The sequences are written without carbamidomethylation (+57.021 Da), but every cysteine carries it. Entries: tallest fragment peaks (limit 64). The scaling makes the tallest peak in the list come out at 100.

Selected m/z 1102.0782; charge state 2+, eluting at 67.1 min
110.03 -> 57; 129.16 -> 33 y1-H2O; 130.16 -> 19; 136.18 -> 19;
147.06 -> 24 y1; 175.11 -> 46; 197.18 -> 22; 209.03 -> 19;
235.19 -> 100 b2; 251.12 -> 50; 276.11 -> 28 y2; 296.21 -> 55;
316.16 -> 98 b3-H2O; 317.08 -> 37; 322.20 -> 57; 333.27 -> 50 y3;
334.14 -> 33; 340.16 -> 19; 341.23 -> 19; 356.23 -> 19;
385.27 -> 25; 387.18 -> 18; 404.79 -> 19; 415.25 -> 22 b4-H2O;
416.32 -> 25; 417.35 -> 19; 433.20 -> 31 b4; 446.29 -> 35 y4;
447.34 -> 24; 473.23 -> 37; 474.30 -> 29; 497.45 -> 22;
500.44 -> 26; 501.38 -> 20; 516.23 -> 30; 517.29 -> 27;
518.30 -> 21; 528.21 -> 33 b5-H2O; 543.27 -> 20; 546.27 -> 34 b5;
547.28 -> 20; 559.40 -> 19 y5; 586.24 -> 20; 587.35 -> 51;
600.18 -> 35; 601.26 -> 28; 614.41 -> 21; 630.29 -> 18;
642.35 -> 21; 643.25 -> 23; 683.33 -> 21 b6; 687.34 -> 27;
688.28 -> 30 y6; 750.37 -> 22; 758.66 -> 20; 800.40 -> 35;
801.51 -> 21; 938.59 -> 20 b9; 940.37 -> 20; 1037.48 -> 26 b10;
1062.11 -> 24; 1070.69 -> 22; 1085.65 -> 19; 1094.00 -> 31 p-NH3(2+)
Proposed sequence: HPVVIHAALVSM[+15.9949]EDELLGEK (0.99)
Modified residues: oxidation on M12
Theoretical neutral mass: 2202.1355 Da
Intensity explained: 33%
Bonds covered: 12 of 19
Neutral mass: 2202.142 Da
Order taken from the database: H1-P2, A7-L9, S11-D14

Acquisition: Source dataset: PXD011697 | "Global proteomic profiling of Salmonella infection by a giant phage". The sample was taken from Salmonella phage SPN3US. Recorded for this sample: material: cells; medium: M9CA medium with glucose. The protease used was trypsin. These spectra were measured on Orbitrap Fusion Lumos. Expect fragment mass errors of up to 0.5 m/z.